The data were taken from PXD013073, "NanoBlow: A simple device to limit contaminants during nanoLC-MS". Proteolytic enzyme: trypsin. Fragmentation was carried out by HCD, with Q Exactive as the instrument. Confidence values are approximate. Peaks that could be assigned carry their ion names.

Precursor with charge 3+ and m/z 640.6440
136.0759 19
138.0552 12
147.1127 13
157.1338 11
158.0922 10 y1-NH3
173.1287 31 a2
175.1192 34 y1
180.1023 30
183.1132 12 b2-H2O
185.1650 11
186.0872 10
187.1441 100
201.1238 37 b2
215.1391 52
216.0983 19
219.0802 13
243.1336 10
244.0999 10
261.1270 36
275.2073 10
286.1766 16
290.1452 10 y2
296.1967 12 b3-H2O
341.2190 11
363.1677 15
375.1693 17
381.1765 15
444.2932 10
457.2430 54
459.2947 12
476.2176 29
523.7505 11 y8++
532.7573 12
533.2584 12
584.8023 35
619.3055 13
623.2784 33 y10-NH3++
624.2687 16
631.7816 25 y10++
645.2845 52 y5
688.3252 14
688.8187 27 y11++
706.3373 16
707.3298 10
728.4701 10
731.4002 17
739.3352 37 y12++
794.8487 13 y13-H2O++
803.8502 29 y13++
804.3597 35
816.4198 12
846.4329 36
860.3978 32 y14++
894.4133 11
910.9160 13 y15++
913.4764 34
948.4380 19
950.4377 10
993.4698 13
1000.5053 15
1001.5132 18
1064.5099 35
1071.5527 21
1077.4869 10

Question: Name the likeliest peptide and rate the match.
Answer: VTLETNTDC[+57.0215]LKPEEDR (very high, 99%)